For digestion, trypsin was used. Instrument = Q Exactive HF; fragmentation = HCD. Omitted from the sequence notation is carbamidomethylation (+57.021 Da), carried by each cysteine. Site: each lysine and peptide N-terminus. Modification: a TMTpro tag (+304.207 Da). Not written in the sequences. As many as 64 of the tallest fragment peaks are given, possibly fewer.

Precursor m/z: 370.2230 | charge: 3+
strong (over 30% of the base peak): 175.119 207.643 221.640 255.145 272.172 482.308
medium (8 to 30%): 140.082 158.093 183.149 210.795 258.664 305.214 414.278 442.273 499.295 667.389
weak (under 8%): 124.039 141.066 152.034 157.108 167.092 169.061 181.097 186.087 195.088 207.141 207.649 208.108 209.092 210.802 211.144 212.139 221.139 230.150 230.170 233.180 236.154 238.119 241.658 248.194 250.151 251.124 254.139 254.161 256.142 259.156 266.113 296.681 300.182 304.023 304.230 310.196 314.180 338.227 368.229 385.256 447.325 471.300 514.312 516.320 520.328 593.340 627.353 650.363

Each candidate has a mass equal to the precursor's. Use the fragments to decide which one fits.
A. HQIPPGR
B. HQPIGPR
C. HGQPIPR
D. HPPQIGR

C, that is, HGQPIPR. Matched b and y ion counts: 4 for A, 5 for B, 12 for C and 4 for D.

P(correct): 0.99
Assigned peaks: 221.640 = b1^2, 272.172 = y2, 255.145 = y2-NH3, 482.308 = y4, 175.119 = y1, 305.214 = tag ion, 183.149 = int(PI-CO), 499.295 = b2, 414.278 = a1, 442.273 = b1, 158.093 = y1-NH3, 667.389 = y6, 211.144 = int(PI), 385.256 = y3, 650.363 = y6-NH3, 250.151 = b2^2, 593.340 = y5-NH3, 186.087 = int(GQ), 471.300 = a2, 254.161 = y2-H2O, 314.180 = b3^2, 368.229 = y3-NH3, 627.353 = b3, 157.108 = y1-H2O, 241.658 = y4^2